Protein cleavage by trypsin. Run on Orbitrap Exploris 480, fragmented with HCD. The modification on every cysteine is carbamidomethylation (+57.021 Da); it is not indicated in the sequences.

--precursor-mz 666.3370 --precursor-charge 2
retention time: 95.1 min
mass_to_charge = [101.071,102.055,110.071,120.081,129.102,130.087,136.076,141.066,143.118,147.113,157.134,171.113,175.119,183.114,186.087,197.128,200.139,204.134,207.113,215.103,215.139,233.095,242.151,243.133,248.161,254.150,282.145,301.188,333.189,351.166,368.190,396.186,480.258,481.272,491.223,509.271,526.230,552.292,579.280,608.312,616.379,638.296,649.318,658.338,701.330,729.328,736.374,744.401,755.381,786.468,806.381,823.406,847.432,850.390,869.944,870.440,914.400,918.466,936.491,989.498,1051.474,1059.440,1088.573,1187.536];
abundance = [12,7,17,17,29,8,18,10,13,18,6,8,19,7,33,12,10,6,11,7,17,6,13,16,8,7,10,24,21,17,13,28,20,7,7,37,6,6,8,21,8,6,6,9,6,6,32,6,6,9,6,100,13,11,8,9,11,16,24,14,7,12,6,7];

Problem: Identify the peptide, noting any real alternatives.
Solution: [Gln->pyro-Glu]-QVANLSQQFGTR
How sure: 99%
Competing matches: none

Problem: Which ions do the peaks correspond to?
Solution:
101.071,immonium Q
120.081,immonium F
143.118,internal VA-CO
171.113,internal VA
175.119,y1
183.114,a2
186.087,internal AN
254.150,a3
282.145,b3
333.189,y3
368.190,a4
396.186,b4
480.258,y4
491.223,internal SQQF
509.271,b5
579.280,b6-NH3
608.312,y5
736.374,y6
806.381,y7-NH3
823.406,y7
936.491,y8

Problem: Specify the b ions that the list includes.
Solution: b3, b4 and b5.